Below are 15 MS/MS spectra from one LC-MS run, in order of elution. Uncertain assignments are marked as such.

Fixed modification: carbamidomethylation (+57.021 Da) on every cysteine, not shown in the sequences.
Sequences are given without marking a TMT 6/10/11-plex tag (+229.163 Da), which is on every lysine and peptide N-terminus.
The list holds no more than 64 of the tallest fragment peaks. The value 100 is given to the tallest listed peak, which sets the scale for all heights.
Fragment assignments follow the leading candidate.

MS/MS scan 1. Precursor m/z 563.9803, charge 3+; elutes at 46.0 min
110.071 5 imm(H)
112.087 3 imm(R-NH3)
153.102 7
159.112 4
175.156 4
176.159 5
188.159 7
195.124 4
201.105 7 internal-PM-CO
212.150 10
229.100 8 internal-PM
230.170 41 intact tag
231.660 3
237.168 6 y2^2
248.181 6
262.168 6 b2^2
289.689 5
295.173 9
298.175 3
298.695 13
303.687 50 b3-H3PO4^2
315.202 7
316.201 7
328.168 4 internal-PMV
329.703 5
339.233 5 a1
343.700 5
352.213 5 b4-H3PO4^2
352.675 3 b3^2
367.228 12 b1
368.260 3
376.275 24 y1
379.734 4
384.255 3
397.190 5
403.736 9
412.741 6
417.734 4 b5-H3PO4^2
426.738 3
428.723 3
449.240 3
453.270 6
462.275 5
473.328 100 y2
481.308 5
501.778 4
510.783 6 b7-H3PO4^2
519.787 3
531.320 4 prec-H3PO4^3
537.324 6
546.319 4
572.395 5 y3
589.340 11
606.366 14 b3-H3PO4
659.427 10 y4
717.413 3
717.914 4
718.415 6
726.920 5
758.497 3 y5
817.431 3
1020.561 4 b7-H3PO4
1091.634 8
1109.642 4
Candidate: HRT[Phospho]PMVSVPK - very high
Calculated mass: 1688.9203 Da
Cleavages seen: 8 of 9
Protein: Oxysterol-binding protein-related protein 8 (OSBPL8, Q9BZF1)
Neutral mass: 1688.919 Da
Order not fixed by the main ion series: P4-M5

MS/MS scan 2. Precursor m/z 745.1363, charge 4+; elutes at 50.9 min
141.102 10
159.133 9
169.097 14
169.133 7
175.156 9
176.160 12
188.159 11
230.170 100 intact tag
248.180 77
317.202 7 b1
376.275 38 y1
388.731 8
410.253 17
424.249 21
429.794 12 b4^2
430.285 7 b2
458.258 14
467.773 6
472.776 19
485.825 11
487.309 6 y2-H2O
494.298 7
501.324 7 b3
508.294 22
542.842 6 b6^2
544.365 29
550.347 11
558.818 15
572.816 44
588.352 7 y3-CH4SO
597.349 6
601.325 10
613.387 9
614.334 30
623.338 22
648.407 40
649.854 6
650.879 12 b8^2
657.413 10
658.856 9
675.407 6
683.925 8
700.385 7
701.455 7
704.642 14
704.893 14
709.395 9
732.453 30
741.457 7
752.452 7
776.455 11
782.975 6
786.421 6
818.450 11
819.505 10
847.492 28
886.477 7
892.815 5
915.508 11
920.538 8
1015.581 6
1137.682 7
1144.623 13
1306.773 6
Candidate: SLAKPETDKEQDS[Phospho]EM[Oxidation]EK - high
Calculated mass: 2976.5174 Da
Cleavages seen: 7 of 16
Protein: Nuclear autoantigenic sperm protein (NASP, P49321)
Neutral mass: 2976.516 Da
Order not fixed by the main ion series: P5-E6, T7-D8, K9-E16

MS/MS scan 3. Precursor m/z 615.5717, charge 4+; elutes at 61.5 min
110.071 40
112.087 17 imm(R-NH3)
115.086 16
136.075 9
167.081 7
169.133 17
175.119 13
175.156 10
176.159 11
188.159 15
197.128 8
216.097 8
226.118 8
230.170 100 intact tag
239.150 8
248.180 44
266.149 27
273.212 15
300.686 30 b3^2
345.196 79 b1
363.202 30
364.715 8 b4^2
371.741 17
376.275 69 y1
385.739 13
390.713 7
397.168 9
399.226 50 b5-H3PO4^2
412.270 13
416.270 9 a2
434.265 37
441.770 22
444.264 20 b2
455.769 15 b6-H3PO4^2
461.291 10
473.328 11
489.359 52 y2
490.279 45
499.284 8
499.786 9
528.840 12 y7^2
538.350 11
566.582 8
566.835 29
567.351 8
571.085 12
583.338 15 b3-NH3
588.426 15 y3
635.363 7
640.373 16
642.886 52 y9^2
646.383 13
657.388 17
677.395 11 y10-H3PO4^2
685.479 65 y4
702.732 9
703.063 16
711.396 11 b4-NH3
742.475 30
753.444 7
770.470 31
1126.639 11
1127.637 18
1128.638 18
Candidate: DVRQS[Phospho]LS[Phospho]PMSQRPVLK - very high
Calculated mass: 2458.2574 Da
Cleavages seen: 10 of 15
Protein: Protein diaphanous homolog 3 (DIAPH3, Q9NSV4)
Neutral mass: 2458.258 Da
Order not fixed by the main ion series: S5-S7, P8-M9, S10-R12

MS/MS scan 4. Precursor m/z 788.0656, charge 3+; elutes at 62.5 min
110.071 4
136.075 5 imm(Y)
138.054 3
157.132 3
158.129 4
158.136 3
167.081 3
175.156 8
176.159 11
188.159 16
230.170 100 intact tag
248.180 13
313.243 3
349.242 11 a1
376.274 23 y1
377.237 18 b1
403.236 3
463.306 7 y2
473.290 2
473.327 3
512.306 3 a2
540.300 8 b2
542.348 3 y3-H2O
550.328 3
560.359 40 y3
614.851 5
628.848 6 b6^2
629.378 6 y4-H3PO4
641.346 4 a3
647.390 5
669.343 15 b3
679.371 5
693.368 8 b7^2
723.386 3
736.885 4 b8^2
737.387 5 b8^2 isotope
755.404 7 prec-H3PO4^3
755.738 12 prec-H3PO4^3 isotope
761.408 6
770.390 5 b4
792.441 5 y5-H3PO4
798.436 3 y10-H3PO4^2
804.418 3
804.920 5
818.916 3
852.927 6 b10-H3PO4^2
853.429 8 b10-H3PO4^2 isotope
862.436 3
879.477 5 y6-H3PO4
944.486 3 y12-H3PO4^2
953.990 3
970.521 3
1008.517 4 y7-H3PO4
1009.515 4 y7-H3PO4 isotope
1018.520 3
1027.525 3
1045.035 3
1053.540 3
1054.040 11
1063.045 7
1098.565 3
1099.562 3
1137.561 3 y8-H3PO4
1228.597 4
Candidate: FYETKEESYS[Phospho]PSK - high
Calculated mass: 2361.1750 Da
Cleavages seen: 10 of 12
Protein: Remodeling and spacing factor 1 (RSF1, Q96T23)
Neutral mass: 2361.175 Da
Order not fixed by the main ion series: K5-E6, Y9-S10

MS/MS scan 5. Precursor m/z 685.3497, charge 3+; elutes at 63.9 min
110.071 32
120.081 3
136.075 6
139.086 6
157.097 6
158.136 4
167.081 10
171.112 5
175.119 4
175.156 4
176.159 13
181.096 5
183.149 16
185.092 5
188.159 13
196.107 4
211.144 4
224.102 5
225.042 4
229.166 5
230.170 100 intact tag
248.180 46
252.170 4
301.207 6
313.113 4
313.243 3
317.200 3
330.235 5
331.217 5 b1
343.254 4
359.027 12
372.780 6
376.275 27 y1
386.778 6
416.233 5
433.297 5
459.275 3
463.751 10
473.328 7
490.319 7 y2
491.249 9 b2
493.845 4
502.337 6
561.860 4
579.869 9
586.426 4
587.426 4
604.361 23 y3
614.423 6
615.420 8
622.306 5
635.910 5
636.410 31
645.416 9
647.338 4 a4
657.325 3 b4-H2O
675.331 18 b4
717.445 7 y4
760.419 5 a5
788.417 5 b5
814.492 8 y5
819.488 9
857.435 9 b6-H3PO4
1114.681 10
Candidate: TCPSLS[Phospho]PTSPLNNK - moderate; or TCPSLSPTS[Phospho]PLNNK - very low
Protein: E3 SUMO-protein ligase PIAS1 (PIAS1, O75925)
Neutral mass: 2053.027 Da

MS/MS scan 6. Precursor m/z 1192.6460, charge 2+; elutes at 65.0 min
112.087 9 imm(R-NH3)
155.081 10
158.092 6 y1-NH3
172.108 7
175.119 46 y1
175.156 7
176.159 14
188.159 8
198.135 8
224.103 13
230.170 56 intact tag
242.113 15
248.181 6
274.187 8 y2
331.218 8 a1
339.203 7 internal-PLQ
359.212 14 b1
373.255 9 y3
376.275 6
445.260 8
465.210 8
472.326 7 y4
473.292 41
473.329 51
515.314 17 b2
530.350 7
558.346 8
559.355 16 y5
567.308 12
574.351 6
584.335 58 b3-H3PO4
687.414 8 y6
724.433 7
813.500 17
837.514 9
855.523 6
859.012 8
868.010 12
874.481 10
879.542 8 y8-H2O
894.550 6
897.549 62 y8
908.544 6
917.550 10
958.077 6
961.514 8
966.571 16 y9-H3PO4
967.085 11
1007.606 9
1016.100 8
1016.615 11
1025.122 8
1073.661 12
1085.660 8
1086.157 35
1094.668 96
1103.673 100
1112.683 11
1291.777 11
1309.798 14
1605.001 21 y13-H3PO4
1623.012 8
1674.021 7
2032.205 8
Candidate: ERS[Phospho]PALKS[Phospho]PLQSVVVR - very high
Calculated mass: 2383.2795 Da
Cleavages seen: 9 of 15
Protein: Thyroid hormone receptor-associated protein 3 (THRAP3, Q9Y2W1)
Neutral mass: 2383.277 Da
Order not fixed by the main ion series: S3-S8, P9-L10

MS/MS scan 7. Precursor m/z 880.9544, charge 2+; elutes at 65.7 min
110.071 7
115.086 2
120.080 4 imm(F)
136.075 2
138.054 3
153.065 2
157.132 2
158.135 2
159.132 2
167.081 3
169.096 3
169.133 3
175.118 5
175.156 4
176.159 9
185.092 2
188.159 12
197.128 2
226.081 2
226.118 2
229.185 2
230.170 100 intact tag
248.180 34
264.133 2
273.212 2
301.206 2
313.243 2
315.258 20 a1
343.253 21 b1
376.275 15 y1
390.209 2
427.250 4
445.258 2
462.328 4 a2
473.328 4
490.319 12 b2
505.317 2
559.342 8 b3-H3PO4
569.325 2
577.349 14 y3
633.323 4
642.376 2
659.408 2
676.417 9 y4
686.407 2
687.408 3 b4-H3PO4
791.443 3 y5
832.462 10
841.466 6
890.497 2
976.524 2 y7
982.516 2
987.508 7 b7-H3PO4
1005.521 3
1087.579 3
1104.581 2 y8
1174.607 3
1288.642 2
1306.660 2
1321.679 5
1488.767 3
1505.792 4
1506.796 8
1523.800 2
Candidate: LFS[Phospho]QGQDVSNK - very high
Calculated mass: 1759.8912 Da
Cleavages seen: 8 of 10
Protein: Afadin (AFDN, P55196)
Neutral mass: 1759.894 Da
Order not fixed by the main ion series: G5-Q6, S9-N10

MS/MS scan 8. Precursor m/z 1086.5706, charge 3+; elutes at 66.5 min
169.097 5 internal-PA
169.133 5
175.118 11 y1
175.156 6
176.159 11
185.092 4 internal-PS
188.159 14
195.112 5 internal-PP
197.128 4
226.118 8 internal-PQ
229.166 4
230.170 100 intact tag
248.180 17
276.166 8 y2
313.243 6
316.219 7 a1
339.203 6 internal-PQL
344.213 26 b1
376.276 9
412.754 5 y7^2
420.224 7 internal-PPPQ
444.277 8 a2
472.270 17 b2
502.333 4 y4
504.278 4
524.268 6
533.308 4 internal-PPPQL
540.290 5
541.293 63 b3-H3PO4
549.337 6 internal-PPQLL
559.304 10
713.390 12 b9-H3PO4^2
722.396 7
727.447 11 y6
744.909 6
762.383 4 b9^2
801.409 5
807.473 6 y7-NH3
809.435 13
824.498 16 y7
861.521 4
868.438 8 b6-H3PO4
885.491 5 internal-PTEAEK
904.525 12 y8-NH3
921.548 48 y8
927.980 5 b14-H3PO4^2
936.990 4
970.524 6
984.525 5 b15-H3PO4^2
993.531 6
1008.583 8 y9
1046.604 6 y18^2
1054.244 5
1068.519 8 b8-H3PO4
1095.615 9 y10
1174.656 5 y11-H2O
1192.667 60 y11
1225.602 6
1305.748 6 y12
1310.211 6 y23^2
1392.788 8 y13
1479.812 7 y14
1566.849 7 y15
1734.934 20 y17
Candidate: NQS[Phospho]PTEAEKPASSSLPSSPPPQLLTR - moderate; or NQSPT[Phospho]EAEKPASSSLPSSPPPQLLTR - very low
Protein: Nuclear pore complex protein Nup88 (NUP88, Q99567)
Neutral mass: 3256.690 Da

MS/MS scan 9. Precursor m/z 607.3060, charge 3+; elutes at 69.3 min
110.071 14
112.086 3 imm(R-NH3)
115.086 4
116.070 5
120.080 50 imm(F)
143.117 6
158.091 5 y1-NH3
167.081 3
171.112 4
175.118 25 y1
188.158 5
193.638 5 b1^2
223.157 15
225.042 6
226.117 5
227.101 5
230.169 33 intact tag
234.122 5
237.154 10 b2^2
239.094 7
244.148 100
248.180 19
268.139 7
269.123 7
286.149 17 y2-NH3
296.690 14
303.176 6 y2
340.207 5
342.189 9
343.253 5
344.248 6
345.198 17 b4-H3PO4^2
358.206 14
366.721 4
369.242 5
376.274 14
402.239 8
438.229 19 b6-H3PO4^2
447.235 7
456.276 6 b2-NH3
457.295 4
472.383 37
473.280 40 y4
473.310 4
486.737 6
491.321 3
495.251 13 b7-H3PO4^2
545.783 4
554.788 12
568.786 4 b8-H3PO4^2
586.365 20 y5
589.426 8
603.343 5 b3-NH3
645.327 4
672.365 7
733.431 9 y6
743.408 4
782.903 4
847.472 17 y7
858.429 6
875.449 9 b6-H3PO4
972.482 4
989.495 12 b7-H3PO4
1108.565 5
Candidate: RSFS[Phospho]ADNFIGIQR - very high
Calculated mass: 1818.8981 Da
Cleavages seen: 8 of 12
Protein: Cyclin-Y-like protein 1 (CCNYL1, Q8N7R7)
Neutral mass: 1818.896 Da
Order not fixed by the main ion series: F3-D6, G10-I11

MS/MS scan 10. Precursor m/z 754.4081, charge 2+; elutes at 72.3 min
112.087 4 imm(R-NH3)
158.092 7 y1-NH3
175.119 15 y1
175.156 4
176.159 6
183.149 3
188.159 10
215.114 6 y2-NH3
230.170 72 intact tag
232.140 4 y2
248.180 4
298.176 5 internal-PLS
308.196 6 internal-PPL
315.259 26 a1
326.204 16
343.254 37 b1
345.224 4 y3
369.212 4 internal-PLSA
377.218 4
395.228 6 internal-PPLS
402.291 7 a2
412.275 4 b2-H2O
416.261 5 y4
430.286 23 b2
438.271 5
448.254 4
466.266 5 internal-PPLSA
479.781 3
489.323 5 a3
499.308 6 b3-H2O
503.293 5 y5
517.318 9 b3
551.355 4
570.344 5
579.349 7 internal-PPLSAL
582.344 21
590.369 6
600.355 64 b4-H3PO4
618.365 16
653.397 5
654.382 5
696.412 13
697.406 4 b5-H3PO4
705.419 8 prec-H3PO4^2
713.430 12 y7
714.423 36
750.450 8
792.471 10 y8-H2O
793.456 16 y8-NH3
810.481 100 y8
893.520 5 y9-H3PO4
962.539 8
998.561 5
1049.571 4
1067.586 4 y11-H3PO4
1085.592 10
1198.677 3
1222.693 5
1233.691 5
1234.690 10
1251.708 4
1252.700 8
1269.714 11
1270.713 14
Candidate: LSST[Phospho]PPLSALGR - very high
Calculated mass: 1506.8010 Da
Cleavages seen: 10 of 11
Protein: Integrator complex subunit 1 (INTS1, Q8N201)
Neutral mass: 1506.802 Da
Order not fixed by the main ion series: P6-L7

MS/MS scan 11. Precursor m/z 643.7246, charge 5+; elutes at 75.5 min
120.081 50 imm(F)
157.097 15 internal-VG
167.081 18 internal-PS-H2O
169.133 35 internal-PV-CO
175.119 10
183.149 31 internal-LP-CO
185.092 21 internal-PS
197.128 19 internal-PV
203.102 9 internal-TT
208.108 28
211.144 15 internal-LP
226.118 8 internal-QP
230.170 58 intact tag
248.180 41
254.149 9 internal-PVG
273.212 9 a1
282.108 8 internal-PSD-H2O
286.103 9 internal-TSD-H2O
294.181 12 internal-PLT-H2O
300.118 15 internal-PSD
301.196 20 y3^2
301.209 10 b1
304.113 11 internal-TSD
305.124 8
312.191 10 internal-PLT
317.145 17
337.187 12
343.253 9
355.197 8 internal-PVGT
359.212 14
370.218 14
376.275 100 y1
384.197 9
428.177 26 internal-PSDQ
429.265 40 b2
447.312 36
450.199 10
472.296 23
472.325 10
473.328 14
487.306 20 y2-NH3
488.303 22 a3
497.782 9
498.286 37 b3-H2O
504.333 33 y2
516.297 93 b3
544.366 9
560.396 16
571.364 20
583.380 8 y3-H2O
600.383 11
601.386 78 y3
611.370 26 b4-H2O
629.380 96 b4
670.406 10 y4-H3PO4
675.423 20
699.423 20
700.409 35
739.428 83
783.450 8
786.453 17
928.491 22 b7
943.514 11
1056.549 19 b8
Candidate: AQSLPSDQPVGTFSPLTTSDTSS[Phospho]PQK - low; or AQSLPSDQPVGTFS[Phospho]PLTTSDTSSPQK - very low
Neutral mass: 3213.587 Da

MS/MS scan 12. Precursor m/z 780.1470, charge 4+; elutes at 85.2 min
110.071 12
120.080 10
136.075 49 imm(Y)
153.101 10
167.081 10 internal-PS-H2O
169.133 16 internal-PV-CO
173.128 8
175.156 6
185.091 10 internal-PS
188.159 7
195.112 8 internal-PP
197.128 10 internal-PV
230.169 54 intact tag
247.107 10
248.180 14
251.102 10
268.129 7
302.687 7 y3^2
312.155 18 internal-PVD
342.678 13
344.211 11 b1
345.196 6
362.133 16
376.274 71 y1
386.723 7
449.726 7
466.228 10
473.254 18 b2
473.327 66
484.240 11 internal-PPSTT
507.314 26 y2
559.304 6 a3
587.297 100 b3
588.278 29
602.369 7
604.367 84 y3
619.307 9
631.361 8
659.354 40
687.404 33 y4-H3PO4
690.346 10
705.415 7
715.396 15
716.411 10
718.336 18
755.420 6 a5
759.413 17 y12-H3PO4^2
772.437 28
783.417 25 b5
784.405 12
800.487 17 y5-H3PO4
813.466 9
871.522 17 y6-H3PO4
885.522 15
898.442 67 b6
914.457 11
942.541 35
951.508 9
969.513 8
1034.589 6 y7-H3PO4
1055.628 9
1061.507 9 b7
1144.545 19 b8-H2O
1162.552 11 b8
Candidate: NENPVDYTVQIPPSTTYAIT[Phospho]PMK - very high
Calculated mass: 3116.5547 Da
Cleavages seen: 10 of 22
Protein: Interleukin enhancer-binding factor 3 (ILF3, Q12906)
Neutral mass: 3116.559 Da
Order not fixed by the main ion series: P4-V5, V9-T20

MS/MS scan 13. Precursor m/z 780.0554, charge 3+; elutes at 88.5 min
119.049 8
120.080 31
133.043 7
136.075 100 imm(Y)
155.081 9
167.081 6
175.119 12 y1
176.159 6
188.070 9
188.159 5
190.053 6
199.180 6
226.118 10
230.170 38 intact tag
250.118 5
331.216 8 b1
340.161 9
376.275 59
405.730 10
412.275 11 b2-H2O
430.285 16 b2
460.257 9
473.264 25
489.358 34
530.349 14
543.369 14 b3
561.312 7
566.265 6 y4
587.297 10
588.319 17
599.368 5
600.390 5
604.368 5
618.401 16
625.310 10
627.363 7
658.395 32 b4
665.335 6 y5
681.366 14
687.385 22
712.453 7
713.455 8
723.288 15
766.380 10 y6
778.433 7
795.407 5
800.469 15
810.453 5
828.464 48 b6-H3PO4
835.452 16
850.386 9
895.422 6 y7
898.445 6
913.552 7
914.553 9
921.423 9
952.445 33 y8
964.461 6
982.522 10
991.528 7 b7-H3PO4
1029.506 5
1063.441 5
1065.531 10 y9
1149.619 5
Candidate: TVLDT[Phospho]SYALIGETVNNYR - low; or TVLDTS[Phospho]YALIGETVNNYR - low; or TVLDTSY[Phospho]ALIGETVNNYR - very low
Protein: Centromere protein C (CENPC, Q03188)
Neutral mass: 2337.144 Da

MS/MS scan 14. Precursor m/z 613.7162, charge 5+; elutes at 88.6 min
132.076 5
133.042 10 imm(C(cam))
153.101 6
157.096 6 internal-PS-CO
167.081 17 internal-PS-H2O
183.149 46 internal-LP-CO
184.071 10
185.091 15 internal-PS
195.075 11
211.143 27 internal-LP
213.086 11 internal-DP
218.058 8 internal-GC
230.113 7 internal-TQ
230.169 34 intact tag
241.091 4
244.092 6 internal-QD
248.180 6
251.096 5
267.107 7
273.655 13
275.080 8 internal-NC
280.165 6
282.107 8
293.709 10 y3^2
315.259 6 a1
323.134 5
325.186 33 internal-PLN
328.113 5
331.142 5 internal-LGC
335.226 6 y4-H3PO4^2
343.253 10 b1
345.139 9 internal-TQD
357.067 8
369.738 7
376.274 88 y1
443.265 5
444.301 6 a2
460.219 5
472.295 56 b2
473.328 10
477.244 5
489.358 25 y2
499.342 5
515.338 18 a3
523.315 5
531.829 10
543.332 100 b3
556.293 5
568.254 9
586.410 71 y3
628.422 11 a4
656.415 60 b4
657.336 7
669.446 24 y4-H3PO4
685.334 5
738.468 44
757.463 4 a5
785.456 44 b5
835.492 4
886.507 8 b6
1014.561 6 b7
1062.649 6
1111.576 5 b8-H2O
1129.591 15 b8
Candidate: LEAIETQDPSLGCGLPLNCT[Phospho]PIK - very high
Calculated mass: 3063.5428 Da
Cleavages seen: 11 of 22
Protein: Histone chaperone ASF1B (ASF1B, Q9NVP2)
Neutral mass: 3063.545 Da
Order not fixed by the main ion series: P9-T20

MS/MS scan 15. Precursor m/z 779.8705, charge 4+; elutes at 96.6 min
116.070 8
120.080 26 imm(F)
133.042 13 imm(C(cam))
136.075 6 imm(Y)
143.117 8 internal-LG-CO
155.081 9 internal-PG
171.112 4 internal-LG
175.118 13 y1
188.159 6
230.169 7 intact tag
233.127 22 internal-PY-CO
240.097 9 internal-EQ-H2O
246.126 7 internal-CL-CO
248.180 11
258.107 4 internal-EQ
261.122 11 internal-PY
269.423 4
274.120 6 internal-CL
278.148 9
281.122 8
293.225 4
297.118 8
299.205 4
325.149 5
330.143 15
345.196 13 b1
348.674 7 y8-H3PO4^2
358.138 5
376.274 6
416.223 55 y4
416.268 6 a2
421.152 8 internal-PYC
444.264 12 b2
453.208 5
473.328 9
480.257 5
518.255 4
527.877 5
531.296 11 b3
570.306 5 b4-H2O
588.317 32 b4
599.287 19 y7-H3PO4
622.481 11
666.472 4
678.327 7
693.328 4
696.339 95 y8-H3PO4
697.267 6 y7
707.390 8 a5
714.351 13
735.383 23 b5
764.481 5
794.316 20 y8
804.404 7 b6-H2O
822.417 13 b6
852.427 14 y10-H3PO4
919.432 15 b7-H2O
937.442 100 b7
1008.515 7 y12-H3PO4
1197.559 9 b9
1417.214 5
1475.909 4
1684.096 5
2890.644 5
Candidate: DVSGFSDPYCLLGIEQGVGVPGGS[Phospho]PGSR - very high
Calculated mass: 3115.4525 Da
Cleavages seen: 12 of 27
Protein: Protein unc-13 homolog D (UNC13D, Q70J99)
Neutral mass: 3115.453 Da
Order not fixed by the main ion series: P8-Y9, C10-V20, G22-S24, P25-S27

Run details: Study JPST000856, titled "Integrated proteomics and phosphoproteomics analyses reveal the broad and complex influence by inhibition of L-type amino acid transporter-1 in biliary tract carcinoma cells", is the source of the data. The sample under study is from Homo sapiens. Four biliary tract cancer cell lines were treated with the LAT1-specific inhibitor JPH203 to examine changes in protein expression and phosphorylation signalling. Treated and control samples of each cell line were labelled with tandem mass tags and analysed as whole proteome and as IMAC-enriched phosphoproteome, each labelled set split into several fractions. Conditions of this sample: strain: KKU-213; material: biliary tract cancer cells; extract: IMAC phosphopeptide enrichment. Digestion: trypsin. Acquired on Q Exactive.